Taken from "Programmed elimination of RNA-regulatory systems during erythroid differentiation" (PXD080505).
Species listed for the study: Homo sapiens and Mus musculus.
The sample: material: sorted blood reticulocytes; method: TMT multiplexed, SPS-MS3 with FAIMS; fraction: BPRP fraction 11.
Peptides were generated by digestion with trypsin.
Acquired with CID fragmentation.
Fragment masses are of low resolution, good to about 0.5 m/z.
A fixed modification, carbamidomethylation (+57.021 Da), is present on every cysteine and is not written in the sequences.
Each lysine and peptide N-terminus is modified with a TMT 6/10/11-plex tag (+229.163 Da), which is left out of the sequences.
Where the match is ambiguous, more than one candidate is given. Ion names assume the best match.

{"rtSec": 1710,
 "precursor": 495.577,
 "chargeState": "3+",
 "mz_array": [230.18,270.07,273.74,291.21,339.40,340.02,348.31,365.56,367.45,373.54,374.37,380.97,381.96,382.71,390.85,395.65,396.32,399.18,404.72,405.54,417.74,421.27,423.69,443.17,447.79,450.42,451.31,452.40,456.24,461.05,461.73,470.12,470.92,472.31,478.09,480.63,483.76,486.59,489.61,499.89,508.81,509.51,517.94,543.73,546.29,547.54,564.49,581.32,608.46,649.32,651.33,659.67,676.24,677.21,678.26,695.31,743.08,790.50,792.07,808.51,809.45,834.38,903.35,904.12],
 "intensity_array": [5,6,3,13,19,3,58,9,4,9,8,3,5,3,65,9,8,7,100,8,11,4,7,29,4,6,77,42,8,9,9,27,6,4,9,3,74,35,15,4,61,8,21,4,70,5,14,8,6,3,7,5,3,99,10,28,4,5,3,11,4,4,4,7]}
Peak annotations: [(270.07, "y2"), (399.18, "y3"), (546.29, "y4"), (677.21, "y5"), (581.32, "b3"), (291.21, "b3++"), (695.31, "b4"), (348.31, "b4++"), (808.51, "b5"), (404.72, "b5++"), (470.12, "b6++"), (608.46, "b8++"), (395.65, "y6++ or b5-H2O++"), (489.61, "parent-H2O+++"), (678.26, "y5 isotope"), (809.45, "b5 isotope")]
Leading candidate: HVDNIMFENH
Certainty: 99%
PTMs: only the fixed ones
Chemical formula: C62[13C]4H98N17[15N]O19S
Theoretical neutral mass: 1483.7081 Da
Bond coverage: 6 of 9
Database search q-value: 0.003
Neutral mass: 1483.709 Da
Termini: one end was not made by the enzyme